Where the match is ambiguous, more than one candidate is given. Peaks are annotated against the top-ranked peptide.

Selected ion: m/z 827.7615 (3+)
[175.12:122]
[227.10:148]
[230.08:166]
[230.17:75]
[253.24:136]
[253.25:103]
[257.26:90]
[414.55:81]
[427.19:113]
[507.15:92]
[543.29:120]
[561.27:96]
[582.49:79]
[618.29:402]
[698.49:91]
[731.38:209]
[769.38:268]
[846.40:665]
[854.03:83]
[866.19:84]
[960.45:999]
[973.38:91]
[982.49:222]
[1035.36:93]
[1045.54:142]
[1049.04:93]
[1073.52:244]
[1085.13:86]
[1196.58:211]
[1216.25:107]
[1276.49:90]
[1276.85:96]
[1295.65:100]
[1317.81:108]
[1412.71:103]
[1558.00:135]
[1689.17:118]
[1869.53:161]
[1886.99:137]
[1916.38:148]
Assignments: {"175.12": "y1", "543.29": "y5", "769.38": "y7", "982.49": "y9", "1196.58": "y11", "1295.65": "y12", "561.27": "b3", "618.29": "b4", "731.38": "b5", "846.40": "b6", "960.45": "b7", "1073.52": "b8", "427.19": "y4-17", "1045.54": "a8", "227.10": "int(PE)", "230.08": "int(DN)", "230.17": "intact tag"}
Leading candidate: [TMT6plex]-ESDGIDNIIVVDNVPEVGPDR
Confidence in the match: 0.99
PTMs: a TMT 6/10/11-plex tag on the N-terminus
Chemical formula: C103[13C]4H174N27[15N]O39
Precursor error: +1.2 ppm
Bond coverage: 12 of 20
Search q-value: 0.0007
Protein: Eukaryotic translation initiation factor 3 subunit B (MGAL_10B008945, A0A8B6GEQ8)
Neutral mass: 2480.263 Da
Residues whose order the peaks leave open: E1-D3, V11-D12, N13-V14, P15-E16, V17-D20

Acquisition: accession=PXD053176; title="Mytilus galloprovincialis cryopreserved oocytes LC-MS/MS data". Sample source (organism): Mytilus galloprovincialis. Sample conditions: material: oocytes; multiplexed conditions: seawater control, DMSO 1.5 M, ethylene glycol 1.5 M, each cryoprotectant with flash freezing or monitored slow freezing; fraction: 1. For digestion, trypsin was used. What were the spectra measured on? LTQ Orbitrap Elite.